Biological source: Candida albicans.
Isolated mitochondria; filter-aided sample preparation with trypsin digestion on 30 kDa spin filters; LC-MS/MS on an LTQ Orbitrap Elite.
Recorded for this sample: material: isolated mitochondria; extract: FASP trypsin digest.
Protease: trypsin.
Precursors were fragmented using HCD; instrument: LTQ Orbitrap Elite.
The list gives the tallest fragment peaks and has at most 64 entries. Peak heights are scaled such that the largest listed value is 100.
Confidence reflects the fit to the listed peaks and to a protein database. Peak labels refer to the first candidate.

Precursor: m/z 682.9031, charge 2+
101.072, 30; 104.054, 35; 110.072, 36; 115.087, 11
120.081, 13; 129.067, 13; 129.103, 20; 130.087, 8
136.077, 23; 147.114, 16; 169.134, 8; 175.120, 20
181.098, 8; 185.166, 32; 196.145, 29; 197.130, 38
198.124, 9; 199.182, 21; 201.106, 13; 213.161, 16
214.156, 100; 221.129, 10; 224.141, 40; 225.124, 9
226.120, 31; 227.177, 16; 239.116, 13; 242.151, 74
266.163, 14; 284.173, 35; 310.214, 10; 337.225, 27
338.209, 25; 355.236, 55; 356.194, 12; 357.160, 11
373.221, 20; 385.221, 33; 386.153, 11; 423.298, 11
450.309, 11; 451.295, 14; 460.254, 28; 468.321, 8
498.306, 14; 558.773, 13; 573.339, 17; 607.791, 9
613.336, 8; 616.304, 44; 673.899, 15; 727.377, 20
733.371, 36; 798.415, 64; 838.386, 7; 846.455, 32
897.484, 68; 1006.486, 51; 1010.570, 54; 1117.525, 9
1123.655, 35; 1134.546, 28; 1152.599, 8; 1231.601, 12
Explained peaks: 147.114 -> y1, 284.173 -> y2, 385.221 -> y3, 498.306 -> y4, 613.336 -> y5, 727.377 -> y6, 798.415 -> y7, 897.484 -> y8, 1010.570 -> y9, 1123.655 -> y10, 242.151 -> b2, 355.236 -> b3, 468.321 -> b4, 129.103 -> y1-H2O, 130.087 -> y1-NH3, 266.163 -> y2-H2O, 224.141 -> b2-H2O, 225.124 -> b2-NH3, 337.225 -> b3-H2O, 338.209 -> b3-NH3, 450.309 -> b4-H2O, 451.295 -> b4-NH3, 101.072 -> a1, 214.156 -> a2, 673.899 -> precursor-H2O(2+), 185.166 -> internal IV-CO, 199.182 -> internal LI-CO, 213.161 -> internal IV, 227.177 -> internal LI, 239.116 -> internal TH, 110.072 -> imm(H)
Rank 1: QLIIVANDITHK (confidence 99%)
Modifications: none; Elemental formula: C61H105N17O18; Matched intensity: 60%; Bonds covered: 10 of 11; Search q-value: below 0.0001; Measured neutral mass: 1363.792 Da
Probable second peptide in the scan: MPQC[+57.0215]LC[+57.0215]LSPTR (2+), giving 175.120 -> y1, 357.160 -> b3, 373.221 -> y3, 460.254 -> y4, 573.339 -> y5, 733.371 -> y6, 846.455 -> y7, 1006.486 -> y8, 1134.546 -> y9, 1231.601 -> y10